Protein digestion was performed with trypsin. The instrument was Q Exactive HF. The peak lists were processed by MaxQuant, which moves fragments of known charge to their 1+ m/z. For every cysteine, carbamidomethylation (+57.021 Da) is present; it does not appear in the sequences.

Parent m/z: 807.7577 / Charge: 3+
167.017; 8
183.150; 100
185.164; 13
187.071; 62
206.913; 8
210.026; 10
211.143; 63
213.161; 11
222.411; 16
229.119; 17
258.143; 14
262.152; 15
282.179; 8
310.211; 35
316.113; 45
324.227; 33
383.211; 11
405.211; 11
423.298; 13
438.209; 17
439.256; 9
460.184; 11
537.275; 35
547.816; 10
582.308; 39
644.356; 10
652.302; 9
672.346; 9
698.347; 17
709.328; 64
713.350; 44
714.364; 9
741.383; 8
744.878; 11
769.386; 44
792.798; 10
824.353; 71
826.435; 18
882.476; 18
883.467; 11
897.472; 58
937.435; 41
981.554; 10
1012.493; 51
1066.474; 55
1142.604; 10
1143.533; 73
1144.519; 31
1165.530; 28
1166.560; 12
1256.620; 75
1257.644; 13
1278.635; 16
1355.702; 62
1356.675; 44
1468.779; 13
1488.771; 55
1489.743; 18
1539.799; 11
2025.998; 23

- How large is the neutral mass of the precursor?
  2420.251 Da, obtained as 3 × (m/z − 1.00728).

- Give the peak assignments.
  b3: 282.179
int PIV: 310.211
int IPI: 324.227
y3: 383.211
y7-NH3++: 405.211
int IPIV: 423.298
int PIVE: 439.256
y5: 582.308
y6: 713.350
y7: 826.435
b9: 882.476
y8: 897.472
y9: 1012.493
y10: 1143.533
y11: 1256.620
y12: 1355.702
y13: 1468.779
y14: 1539.799

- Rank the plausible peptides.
  AIPIVEGMAAIVIMDALMAQHAR
ID confidence: 90%

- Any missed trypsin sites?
  Count: 0.

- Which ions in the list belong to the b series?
  b3 and b9.